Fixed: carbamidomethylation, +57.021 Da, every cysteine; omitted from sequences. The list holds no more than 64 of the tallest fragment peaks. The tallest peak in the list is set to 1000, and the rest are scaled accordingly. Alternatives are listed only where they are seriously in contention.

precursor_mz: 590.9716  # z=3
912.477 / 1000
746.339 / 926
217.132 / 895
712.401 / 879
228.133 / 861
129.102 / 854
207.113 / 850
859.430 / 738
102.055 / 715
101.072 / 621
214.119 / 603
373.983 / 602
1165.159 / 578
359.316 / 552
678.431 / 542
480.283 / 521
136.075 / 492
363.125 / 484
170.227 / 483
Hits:
1) KVQEVQEAINENNQK | 60%
Interpreted peaks: 746.339 y6, 859.430 y7, 712.401 b6, 912.477 b8, 129.102 y1-H2O, 101.072 Q immonium, 102.055 E immonium

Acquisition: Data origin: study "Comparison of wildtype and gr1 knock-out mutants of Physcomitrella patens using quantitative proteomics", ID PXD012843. Organism: Physcomitrium patens. Sample details: material: protonema; treatment: high light; time: 1 h; mixed genotypes: wild type background (plastid roGFP2 sensor line) and gr1 knockout. For digestion, trypsin was used. Spectra from Q Exactive, fragmentation method HCD.